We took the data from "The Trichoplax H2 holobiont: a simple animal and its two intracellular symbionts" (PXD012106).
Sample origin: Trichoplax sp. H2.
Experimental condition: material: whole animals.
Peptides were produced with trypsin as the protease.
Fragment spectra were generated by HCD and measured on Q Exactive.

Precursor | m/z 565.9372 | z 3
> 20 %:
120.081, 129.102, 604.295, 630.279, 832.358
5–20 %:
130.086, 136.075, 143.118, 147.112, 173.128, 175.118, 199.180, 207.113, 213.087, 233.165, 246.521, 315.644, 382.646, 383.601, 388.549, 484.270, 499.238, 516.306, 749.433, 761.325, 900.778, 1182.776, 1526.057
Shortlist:
#1 [Gln->pyro-Glu]-QIHHMMAFIEQEAK (90%)
Precursor mass error: -0.7 ppm; Matched intensity: 63%; Protein: V-type proton ATPase subunit E (TRIADDRAFT_63784, B3RT30)
Explained peaks: imm F 120.08 | y(1)-H2O 129.10 | b(7) 832.36 | y(5) 604.30 | b(5) 630.28 | b(6) 761.33 | b(4) 499.24 | y(1) 147.11 | b(5)++ 315.64 | b(2)-H2O 207.11 | y(1)-NH3 130.09